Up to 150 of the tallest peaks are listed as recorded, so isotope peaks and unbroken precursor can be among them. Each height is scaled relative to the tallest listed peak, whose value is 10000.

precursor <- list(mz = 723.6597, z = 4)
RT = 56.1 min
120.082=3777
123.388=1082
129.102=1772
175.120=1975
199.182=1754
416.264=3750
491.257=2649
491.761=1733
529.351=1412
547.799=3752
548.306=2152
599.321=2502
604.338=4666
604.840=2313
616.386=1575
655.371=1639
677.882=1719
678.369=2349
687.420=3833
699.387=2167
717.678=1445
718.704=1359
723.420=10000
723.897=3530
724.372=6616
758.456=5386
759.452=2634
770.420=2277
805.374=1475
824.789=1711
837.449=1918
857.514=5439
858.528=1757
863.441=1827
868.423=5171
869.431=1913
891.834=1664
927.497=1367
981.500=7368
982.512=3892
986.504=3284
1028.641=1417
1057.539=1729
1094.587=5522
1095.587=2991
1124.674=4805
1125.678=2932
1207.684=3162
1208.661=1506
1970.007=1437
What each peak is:
m/z 175.120: y1 +R
m/z 416.264: y4 +GAL
m/z 529.351: y5 +L
m/z 616.386: y6 +S
m/z 687.420: y7 +A
m/z 758.456: y8 +A
m/z 857.514: y9 +V
m/z 1124.674: y12 +PAV
m/z 599.321: b5
m/z 868.423: b8 +PGD
m/z 981.500: b9 +L
m/z 491.257: b9++
m/z 1094.587: b10 +L
m/z 547.799: b10++
m/z 1207.684: b11 +L
m/z 604.338: b11++
m/z 677.882: b12++ +F
m/z 678.369: b6-H2O
m/z 120.082: immonium F
m/z 491.761: b9++ isotope
m/z 548.306: b10++ isotope
m/z 604.840: b11++ isotope
m/z 869.431: b8 isotope
m/z 982.512: b9 isotope
m/z 1095.587: b10 isotope
m/z 1125.678: y12 isotope
Top hit: RLEAEPGDLLLFVADQPAVVAASLGALR (confident)
Chemical formula: C130H215N35O39 | Calculated mass: 2890.5916 Da | Backbone bonds with an ion: 14 of 27 | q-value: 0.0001 | Order not fixed by the main ion series: R1-E5, P6-D8, V13-Q16, P17-V19, G25-L27

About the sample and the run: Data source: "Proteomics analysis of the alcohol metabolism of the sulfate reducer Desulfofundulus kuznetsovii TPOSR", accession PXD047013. Taxonomy: Desulfofundulus sp. TPOSR. Sample conditions: strain: TPOSR (DSM 110707); genome: GCF_011393055.1; material: cells; treatment: lactate (20 mM) as electron donor; time: mid-exponential phase. Peptides were produced with trypsin as the protease. Fragmentation by HCD; spectra measured on Orbitrap Exploris 480.